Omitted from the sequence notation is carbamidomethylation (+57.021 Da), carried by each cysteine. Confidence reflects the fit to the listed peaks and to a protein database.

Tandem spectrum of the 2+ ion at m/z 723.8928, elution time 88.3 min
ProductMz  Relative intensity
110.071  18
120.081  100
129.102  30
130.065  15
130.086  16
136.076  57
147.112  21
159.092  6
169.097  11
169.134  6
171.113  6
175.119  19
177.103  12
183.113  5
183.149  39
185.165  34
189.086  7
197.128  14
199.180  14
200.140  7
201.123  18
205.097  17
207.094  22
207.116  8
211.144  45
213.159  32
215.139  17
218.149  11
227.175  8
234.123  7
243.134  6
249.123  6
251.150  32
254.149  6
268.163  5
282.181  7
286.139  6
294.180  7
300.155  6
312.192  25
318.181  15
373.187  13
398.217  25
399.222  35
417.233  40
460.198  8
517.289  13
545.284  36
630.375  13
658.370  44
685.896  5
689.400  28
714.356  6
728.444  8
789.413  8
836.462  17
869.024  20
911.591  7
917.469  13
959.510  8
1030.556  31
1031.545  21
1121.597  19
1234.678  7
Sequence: LHFFIPGFAPLTS [99%]
PTMs: none
Chemical formula: C73H103N15O16
Monoisotopic mass: 1445.7707 Da
Mass error: +0.2 ppm
Bonds covered: 7 of 12
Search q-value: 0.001
From protein: Tubulin beta chain (100114292, A0A7M7G7H9)
Location: 263-275
Cleavage: one end was not made by the enzyme
Residues the ladder does not order: L1-H2, P6-F8, P10-L11, T12-S13
Peak annotations:
110.071  Imm-H
120.081  Imm-F
189.086  y2-18
207.094  y2
251.150  b2
268.163  IPG internal
282.181  APL internal
294.180  PLT-18 internal
312.192  PLT internal
373.187  PGFA internal
398.217  b3
399.222  y4-18
417.233  y4
517.289  a4
545.284  b4
630.375  a5
658.370  b5
789.413  y8
959.510  b8
1030.556  b9
1031.545  y10-18

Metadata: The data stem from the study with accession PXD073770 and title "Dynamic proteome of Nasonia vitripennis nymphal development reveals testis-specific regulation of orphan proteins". The origin of the sample is Nasonia vitripennis. The proteins had been digested by trypsin. MS/MS acquired on Q Exactive HF.